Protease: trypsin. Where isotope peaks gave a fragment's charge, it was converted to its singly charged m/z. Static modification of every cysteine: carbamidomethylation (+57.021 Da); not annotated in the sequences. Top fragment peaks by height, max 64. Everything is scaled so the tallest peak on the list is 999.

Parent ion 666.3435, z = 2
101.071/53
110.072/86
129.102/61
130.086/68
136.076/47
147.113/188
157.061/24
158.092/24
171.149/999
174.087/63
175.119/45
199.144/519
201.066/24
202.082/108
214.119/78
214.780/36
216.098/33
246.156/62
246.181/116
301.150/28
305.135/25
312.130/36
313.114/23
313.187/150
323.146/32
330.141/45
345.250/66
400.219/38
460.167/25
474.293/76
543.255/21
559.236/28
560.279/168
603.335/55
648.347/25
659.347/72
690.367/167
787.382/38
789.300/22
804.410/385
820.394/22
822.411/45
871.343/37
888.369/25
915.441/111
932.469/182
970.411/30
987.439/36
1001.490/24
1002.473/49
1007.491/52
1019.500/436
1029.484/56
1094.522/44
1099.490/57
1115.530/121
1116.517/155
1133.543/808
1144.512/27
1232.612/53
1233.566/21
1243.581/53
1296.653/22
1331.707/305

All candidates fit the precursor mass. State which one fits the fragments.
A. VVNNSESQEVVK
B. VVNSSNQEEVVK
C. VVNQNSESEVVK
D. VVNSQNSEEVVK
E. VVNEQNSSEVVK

D; VVNSQNSEEVVK. Matches (b and y ions) = 10 for A, 13 for B, 11 for C, 15 for D and 11 for E.

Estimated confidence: 99%
Peak assignments: 101.07 is Imm-Q, 129.10 is y1-H2O, 130.09 is y1-NH3, 147.11 is y1, 171.15 is a2, 174.09 is internal NS-CO, 199.14 is b2, 202.08 is internal NS, 214.12 is internal VN, 216.10 is internal SQ, 246.18 is y2, 301.15 is internal VNS, 312.13 is internal NSQ-H2O, 313.19 is b3, 330.14 is internal NSQ, 345.25 is y3, 400.22 is b4, 460.17 is internal NSEE, 474.29 is y4, 603.34 is y5, 690.37 is y6, 787.38 is y7-NH3, 804.41 is y7, 915.44 is y8-NH3, 932.47 is y8, 970.41 is b9-NH3, 987.44 is b9, 1001.49 is y9-H2O, 1002.47 is y9-NH3, 1019.50 is y9, 1115.53 is y10-H2O, 1116.52 is y10-NH3, 1133.54 is y10, 1232.61 is y11